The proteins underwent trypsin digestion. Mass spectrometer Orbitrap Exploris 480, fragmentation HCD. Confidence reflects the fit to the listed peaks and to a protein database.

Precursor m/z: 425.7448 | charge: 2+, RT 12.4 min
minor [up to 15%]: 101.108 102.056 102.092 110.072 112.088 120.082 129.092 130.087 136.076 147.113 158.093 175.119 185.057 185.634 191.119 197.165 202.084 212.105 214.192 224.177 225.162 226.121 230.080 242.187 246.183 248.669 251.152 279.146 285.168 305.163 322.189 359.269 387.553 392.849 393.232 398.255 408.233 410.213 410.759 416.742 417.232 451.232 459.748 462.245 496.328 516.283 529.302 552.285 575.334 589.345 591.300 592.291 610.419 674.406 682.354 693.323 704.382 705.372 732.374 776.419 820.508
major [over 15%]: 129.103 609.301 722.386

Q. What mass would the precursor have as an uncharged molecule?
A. 849.475 Da, where the mass equals 2 times (m/z − 1.00728).

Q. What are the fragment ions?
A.
| m/z | ion |
|---|---|
| 175.119 | y(1)+ |
| 322.189 | y(2)+ |
| 451.232 | y(3)+ |
| 552.285 | y(4)+ |
| 609.301 | y(5)+ |
| 722.386 | y(6)+ |
| 242.187 | b(2)+ |
| 529.302 | b(5)+ |
| 158.093 | y(1)-NH3+ |
| 305.163 | y(2)-NH3+ |
| 704.382 | y(6)-H2O+ |
| 224.177 | b(2)-H2O+ |
| 225.162 | b(2)-NH3+ |
| 101.108 | a(1)+ |
| 214.192 | a(2)+ |
| 416.742 | prec-H2O++ |
| 417.232 | prec-NH3++ |
| 102.056 | immonium E |
| 112.088 | immonium R-NH3 |
| 120.082 | immonium F |

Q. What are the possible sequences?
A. KLGTEFR - 0.99

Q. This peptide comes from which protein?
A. Radical SAM protein, TatD family-associated (SAMN02745219_00913, A0A1M6DH59, Desulfofundulus thermosubterraneus), residues 184 to 190.